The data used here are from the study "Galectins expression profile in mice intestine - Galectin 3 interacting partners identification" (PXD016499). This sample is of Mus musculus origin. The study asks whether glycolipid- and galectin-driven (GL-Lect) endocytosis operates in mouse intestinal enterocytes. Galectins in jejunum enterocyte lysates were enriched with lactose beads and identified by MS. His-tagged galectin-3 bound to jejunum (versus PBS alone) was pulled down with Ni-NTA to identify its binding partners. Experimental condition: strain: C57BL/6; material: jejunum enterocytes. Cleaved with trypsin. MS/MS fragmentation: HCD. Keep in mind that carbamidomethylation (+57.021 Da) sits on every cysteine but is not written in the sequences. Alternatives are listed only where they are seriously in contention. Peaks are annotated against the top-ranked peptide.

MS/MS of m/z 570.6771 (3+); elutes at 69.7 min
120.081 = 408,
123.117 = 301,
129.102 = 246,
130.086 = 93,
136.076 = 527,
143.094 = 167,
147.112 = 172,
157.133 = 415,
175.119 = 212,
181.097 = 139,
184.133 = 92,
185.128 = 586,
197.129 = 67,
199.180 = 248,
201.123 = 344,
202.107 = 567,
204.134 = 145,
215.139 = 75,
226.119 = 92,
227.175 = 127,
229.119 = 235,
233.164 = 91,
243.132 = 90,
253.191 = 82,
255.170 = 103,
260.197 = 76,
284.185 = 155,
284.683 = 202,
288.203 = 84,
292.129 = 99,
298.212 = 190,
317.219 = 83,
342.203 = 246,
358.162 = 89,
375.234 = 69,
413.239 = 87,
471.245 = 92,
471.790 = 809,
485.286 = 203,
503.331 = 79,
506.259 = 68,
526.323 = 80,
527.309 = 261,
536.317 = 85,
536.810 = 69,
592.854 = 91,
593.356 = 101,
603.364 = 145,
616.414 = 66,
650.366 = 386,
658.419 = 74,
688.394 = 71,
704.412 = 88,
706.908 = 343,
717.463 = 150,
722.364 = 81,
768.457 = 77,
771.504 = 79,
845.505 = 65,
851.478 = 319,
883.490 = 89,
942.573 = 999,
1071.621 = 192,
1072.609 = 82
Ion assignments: {"y1 +R": 175.119, "y3 +TV": 375.234, "y4 +K": 503.331, "y5 +L": 616.414, "y6 +T": 717.463, "y8 +PQ": 942.573, "y8²⁺": 471.790, "y9 +E": 1071.621, "y9²⁺": 536.317, "y10²⁺ +I": 592.854, "y11²⁺ +D": 650.366, "y12²⁺ +L": 706.908, "b2 +IA": 185.128, "b3 +I": 298.212, "b5 +LD": 526.323, "b7 +IE": 768.457, "y9-H2O²⁺": 527.309, "a2": 157.133, "internal-TL-H2O": 197.129, "internal-IL-CO": 199.180, "internal-TV": 201.123, "internal-TL": 215.139, "internal-PQ": 226.119, "internal-IL": 227.175, "internal-LD": 229.119, "internal-IE": 243.132, "internal-ILD": 342.203, "internal-DIE": 358.162, "internal-AILD": 413.239, "internal-LDIE": 471.245, "y10²⁺+i": 593.356}
Leading candidate: IAILDIEPQTLKTVR, probability 0.99
PTMs: none
Molecular formula: C77H136N20O23
Monoisotopic mass: 1709.0087 Da
Matched intensity: 57%